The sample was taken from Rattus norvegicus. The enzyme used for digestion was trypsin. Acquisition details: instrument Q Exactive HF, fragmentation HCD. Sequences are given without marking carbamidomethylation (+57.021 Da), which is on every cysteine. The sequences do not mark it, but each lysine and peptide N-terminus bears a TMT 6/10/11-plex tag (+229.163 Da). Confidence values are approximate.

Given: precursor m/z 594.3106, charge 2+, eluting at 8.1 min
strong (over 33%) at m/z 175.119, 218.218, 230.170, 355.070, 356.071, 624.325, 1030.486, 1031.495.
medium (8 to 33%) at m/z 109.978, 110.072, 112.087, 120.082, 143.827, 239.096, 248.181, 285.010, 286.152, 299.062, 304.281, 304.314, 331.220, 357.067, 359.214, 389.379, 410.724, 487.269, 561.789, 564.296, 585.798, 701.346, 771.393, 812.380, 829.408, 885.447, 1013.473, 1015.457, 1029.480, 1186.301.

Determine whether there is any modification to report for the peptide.
None.

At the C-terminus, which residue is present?
Arginine, written R.

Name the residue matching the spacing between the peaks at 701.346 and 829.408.
Between the peaks lies a gap of 128.062, matching glutamine (Q), for which the residue mass is 128.059.

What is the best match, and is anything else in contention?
{"EQHFNQR": 0.99}

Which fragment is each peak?
- 175.12: y1
- 230.17: tag ion
- 624.33: b3
- 359.21: b1
- 487.27: b2
- 829.41: y6
- 110.07: imm H
- 771.39: b4
- 885.45: b5
- 701.35: y5
- 564.30: y4
- 812.38: y6-17
- 585.80: precursor-17^2
- 112.09: imm R-17
- 331.22: a1
- 286.15: y2-17
- 120.08: imm F

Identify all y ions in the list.
y1, y4, y5 and y6.

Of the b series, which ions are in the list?
b1, b2, b3, b4 and b5.